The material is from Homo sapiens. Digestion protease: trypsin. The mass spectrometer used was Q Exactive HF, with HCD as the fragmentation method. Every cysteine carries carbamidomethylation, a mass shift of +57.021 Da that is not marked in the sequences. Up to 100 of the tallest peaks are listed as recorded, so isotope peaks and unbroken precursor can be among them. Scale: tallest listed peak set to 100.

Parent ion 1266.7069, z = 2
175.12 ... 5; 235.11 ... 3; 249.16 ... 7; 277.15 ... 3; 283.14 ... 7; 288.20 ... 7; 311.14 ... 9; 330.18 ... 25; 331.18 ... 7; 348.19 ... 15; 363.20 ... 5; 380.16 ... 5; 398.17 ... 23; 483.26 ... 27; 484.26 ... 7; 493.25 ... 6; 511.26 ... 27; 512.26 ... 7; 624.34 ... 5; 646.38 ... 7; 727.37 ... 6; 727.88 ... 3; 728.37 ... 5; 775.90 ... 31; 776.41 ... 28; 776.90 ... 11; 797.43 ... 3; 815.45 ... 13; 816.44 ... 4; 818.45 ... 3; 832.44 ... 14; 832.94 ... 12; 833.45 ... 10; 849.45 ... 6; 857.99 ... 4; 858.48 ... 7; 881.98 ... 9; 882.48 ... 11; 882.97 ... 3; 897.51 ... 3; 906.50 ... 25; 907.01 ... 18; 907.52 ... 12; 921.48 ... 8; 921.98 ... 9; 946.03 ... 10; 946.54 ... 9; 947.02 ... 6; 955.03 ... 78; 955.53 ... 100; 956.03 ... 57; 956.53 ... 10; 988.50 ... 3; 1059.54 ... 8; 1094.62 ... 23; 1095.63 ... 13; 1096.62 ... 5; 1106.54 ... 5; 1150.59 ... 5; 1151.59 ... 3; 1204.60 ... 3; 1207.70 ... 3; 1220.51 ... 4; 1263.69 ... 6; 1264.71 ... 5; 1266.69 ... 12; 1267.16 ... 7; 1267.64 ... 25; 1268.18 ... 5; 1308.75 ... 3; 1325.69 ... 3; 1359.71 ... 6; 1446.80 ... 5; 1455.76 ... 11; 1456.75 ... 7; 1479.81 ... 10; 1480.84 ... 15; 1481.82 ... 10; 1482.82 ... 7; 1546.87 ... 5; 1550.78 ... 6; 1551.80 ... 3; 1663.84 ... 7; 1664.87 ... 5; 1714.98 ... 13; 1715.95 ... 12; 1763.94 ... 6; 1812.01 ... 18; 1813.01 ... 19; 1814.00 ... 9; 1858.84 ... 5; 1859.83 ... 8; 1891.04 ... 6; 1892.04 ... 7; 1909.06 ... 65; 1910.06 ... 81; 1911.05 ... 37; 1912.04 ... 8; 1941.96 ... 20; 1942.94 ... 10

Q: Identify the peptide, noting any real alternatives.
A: ISFYIPPPATHTLPTHLSAEIVK
Estimated probability: 0.90

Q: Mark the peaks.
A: y6 at 646.38, y10 at 1094.62, y11 at 1207.70, y12 at 1308.75, y14 at 1546.87, y16^2 at 857.99, y17 at 1812.01, y17^2 at 906.50, y18 at 1909.06, y18^2 at 955.03, b3 at 348.19, b4 at 511.26, b5 at 624.34, b7 at 818.45, b12 at 1325.69, y17-H2O^2 at 897.51, y18-H2O at 1891.04, y18-NH3 at 1892.04, y18-H2O^2 at 946.03, b3-H2O at 330.18, b4-H2O at 493.25, a4 at 483.26, prec^2 at 1266.69, internal PPPA at 363.20, internal SFY-H2O at 380.16, internal SFY at 398.17, b3-H2O+i at 331.18, a4+i at 484.26, b4+i at 512.26, y16^2+i at 858.48, y17^2+i at 907.01, y17^2+2i at 907.52, y18-H2O^2+i at 946.54, y18^2+i at 955.53, y18^2+2i at 956.03, y18^2+3i at 956.53, y10+i at 1095.63, y17+i at 1813.01, y18+i at 1910.06

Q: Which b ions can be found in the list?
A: b3, b4, b5, b7 and b12.

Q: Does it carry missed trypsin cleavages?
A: None.

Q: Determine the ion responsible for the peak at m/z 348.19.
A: The signal at m/z 348.19 is annotated b3: the first 3 residues (ISF), charge 1+.

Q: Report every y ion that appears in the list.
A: y6, y10, y11, y12, y14, y16, y17 and y18.